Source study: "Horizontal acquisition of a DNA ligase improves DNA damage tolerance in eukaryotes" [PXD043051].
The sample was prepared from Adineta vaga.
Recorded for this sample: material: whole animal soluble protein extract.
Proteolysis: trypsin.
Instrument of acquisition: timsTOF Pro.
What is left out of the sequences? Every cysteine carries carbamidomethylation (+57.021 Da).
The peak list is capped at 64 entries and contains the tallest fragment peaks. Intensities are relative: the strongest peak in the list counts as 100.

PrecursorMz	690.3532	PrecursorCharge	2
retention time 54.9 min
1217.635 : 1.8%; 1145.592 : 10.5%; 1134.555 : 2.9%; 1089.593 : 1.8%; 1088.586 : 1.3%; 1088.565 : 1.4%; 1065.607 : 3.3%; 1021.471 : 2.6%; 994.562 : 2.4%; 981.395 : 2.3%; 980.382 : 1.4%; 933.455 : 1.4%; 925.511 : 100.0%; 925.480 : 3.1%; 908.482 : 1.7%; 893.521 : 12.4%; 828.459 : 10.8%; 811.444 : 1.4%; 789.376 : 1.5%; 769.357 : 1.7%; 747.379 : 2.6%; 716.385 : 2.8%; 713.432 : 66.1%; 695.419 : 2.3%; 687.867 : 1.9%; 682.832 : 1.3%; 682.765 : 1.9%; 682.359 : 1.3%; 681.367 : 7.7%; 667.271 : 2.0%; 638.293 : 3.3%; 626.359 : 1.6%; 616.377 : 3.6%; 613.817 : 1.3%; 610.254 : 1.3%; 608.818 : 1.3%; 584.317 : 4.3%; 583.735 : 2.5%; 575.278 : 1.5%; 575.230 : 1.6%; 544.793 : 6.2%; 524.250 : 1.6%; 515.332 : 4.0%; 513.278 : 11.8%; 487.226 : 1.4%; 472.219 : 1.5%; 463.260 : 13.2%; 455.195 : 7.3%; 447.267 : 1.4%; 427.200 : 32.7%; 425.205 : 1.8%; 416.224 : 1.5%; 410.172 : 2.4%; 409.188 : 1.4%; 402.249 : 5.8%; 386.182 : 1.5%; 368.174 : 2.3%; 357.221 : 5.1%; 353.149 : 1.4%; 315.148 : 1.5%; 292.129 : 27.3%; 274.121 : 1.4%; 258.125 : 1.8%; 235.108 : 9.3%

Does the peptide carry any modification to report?
No reportable modification.

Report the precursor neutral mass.
The expression (m/z − 1.00728) × 2 evaluates to 1378.692 Da.

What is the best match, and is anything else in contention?
YAGYPDPTIGLGR (almost certain)

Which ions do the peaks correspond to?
{"925.51": "y9", "713.43": "y7", "427.20": "a4", "292.13": "b3", "463.26": "y9 2+", "828.46": "y8", "1145.59": "y11", "235.11": "b2", "455.20": "b4", "544.79": "y10 2+", "402.25": "y4", "357.22": "y7 2+", "515.33": "y5", "616.38": "y6", "695.42": "y7-H2O", "667.27": "b6", "908.48": "y9-NH3", "811.44": "y8-NH3", "274.12": "b3-H2O", "1088.57": "y10", "608.82": "y12 2+"}

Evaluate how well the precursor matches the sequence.
Error in ppm: +2.7 (calculated m/z 690.3513).

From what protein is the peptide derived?
non-specific serine/threonine protein kinase (EDS130_LOCUS7710, A0A813X2V2, Adineta ricciae), residues 5067 to 5079 (not unique: other genes encoding it, 1).

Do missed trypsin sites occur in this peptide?
Count: 0.

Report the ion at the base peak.
mz=925.511; ion=y9; description=the last 9 residues (PDPTIGLGR), charge 1+